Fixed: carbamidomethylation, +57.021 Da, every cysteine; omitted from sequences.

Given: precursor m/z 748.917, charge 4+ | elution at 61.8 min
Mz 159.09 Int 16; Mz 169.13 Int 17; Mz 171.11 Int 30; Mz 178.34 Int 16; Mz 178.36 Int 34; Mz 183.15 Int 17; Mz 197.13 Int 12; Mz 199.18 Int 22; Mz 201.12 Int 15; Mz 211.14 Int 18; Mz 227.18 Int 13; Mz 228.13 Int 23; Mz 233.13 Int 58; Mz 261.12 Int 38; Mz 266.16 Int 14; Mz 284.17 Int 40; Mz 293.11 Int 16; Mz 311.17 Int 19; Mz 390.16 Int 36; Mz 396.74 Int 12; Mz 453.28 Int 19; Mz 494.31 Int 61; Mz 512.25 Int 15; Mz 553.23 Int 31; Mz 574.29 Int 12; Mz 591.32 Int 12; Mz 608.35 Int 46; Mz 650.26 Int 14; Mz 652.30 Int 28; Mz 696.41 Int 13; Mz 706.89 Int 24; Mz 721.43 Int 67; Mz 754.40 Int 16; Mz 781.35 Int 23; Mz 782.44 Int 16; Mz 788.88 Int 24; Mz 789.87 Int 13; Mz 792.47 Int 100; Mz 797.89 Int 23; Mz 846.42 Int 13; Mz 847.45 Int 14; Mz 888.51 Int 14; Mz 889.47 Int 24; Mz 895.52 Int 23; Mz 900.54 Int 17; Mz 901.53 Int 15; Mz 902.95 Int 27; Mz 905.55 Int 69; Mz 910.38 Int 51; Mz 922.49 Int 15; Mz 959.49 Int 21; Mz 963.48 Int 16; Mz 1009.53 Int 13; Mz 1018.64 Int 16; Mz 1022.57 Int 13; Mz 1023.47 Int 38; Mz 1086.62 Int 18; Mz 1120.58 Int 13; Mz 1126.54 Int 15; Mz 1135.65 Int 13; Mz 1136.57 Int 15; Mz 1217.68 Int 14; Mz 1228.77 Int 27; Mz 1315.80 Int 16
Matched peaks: {"284.17": "y2+ +HK", "494.31": "y4+ +PI", "608.35": "y5+ +N", "721.43": "y6+ +L", "792.47": "y7+ +A", "396.74": "y7++", "905.55": "y8+ +L", "453.28": "y8++", "1018.64": "y9+ +L", "1228.77": "y11+ +PL", "1315.80": "y12+ +S", "900.54": "y16++", "1135.65": "y20++", "171.11": "b2+ +GI", "266.16": "y2-H2O+", "591.32": "y5-NH3+", "390.16": "int PYE", "553.23": "int PYEY", "652.30": "int PYEYV"}
Match: GIPYEYVEEILENKSPLLLALNPIHK [high, 90%]
Molecular formula: C140H222N32O40
Calculated monoisotopic mass: 2991.6321 Da
Bonds covered: 12 of 25
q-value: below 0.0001
Stretches of unproven order: G1-I2, P3-Y6, V7-I10, L11-K14, P16-L17, P23-I24, H25-K26

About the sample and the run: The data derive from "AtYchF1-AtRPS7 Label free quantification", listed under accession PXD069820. The sample was obtained from Arabidopsis thaliana. Digestion of the proteins employed trypsin. MS instrument: Orbitrap Fusion Lumos | fragmentation: HCD.